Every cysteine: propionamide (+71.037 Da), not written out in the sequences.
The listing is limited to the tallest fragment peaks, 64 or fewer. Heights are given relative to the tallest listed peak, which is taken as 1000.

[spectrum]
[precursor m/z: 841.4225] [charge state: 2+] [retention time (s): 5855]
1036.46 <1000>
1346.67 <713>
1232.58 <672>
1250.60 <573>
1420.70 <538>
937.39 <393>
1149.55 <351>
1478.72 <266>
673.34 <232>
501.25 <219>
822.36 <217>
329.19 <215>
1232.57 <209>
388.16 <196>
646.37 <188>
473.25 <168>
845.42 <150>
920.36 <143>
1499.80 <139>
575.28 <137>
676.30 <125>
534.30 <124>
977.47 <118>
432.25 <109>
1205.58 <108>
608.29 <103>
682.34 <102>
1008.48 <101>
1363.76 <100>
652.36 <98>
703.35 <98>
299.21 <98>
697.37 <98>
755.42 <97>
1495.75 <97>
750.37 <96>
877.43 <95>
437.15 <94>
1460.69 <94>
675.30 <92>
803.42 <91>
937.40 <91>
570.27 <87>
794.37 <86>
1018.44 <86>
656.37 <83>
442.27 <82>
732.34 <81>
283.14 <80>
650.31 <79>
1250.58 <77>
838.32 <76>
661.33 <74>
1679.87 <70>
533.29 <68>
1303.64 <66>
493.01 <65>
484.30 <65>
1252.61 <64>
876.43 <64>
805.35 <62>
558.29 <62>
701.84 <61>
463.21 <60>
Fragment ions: 388.16 b3; 432.25 y5; 437.15 int CFD; 473.25 a4; 501.25 b4; 533.29 y6; 646.37 y7; 675.30 b5; 794.37 a6; 805.35 b6-NH3; 822.36 b6; 920.36 b7-NH3; 937.39 b7; 1018.44 b8-H2O; 1036.46 b8; 1149.55 b9; 1232.58 b10-H2O; 1250.58 b10; 1420.70 b12; 1460.69 b13-NH3
Sequences that fit:
1) VCNICFDVLTLGGVS: 99%
Mods: only the fixed ones
Chemical formula: C73H120N18O23S2

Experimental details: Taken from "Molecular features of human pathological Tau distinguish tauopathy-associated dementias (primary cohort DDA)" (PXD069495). The sample originates from Homo sapiens. Recorded for this sample: material: cerebral cortex; clinical group: Alzheimer disease; extract: sarkosyl-insoluble fraction. Proteins were digested with trypsin. For these measurements the instrument was timsTOF Pro.